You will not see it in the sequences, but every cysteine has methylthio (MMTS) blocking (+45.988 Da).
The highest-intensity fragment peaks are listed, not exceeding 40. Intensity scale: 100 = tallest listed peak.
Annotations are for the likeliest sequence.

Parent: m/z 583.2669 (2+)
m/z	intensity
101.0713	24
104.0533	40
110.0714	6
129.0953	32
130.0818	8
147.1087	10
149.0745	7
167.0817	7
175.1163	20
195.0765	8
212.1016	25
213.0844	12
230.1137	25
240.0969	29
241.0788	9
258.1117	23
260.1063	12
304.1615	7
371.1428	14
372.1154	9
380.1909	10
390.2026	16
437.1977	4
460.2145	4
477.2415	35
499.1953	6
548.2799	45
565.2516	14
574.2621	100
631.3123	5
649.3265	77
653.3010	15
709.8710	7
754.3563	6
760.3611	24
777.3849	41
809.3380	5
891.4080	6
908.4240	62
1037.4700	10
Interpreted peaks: 574.2621 precursor-H2O++; 649.3265 y6; 908.4240 y8; 548.2799 y5; 777.3849 y7; 104.0533 imm M; 477.2415 y4; 240.0969 b2-H2O; 230.1137 a2; 760.3611 y7-NH3; 101.0713 a1; 258.1117 b2; 175.1163 y1; 371.1428 b3-H2O; 260.1063 int(MQ); 380.1909 y7-H2O++; 1037.4700 y9; 241.0788 b2-NH3; 891.4080 y8-NH3; 499.1953 b4-H2O; 631.3123 y6-H2O; 460.2145 y4-NH3
Proposed peptide: QEMQTASSQR [99%]
Modified residues: none; Intensity explained: 76%; Protein match: Heteroous nuclear ribonucleoprotein A3 (HNRNPA3, A0A1D5PXH1); Residues: 211-220; Precursor neutral mass: 1164.519 Da; Order not shown by the fragments: S7-Q9

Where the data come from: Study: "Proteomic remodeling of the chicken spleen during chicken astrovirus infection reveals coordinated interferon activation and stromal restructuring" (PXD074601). In terms of species, the sample is from Gallus gallus. Recorded for this sample: strain: specific-pathogen-free White Leghorn; material: spleen; time: 4 days post-infection. The protein sample was treated with trypsin for digestion. Instrument = Q Exactive.